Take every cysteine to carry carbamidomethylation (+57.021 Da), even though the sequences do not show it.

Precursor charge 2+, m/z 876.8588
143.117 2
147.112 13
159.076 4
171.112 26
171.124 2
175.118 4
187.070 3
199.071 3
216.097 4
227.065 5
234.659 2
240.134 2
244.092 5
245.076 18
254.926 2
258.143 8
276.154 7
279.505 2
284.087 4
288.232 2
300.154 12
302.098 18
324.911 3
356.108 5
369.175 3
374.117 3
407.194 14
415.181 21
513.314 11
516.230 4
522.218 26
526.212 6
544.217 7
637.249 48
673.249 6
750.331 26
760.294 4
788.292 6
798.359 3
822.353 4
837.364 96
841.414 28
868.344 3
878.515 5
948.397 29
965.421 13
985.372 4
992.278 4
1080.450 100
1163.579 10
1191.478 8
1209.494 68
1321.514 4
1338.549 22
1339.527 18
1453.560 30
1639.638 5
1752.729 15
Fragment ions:
* 147.112 = y1+
* 276.154 = y2+
* 407.194 = y3+
* 522.218 = y4+
* 637.249 = y5+
* 750.331 = y6+
* 837.364 = y7+
* 965.421 = y8+
* 1080.450 = y9+
* 1209.494 = y10+
* 1453.560 = y12+
* 1639.638 = y14+
* 171.112 = b2+
* 300.154 = b3+
* 415.181 = b4+
* 544.217 = b5+
* 788.292 = b7+
* 258.143 = y2-H2O+
* 948.397 = y8-NH3+
* 1191.478 = y10-H2O+
* 1321.514 = y11-NH3+
* 526.212 = b5-H2O+
* 985.372 = b9-H2O+
* 143.117 = a2+
* 516.230 = a5+
* 760.294 = a7+
* 868.344 = parent-NH3++
* 159.076 = internal GE-CO
* 187.070 = internal GE
* 216.097 = internal QS
* 227.065 = internal ED-H2O
* 244.092 = internal DQ
* 245.076 = internal ED
* 284.087 = internal GED-H2O
* 302.098 = internal GED
* 356.108 = internal EDE-H2O
* 374.117 = internal EDE
Potential peptides:
1. LGEDEEDQSLDDMEK	confident
Elemental formula: C69H109N17O34S | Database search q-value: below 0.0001 | Protein's organism: Homo sapiens | Residues whose order the peaks leave open: none

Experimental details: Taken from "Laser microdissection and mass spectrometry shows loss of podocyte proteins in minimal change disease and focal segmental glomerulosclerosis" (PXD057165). Sampled organism(s): Homo sapiens. Recorded for this sample: material: kidney glomeruli (laser-microdissected, FFPE biopsy); clinical group: membranous nephropathy. Digest: trypsin. Data acquired on Q Exactive.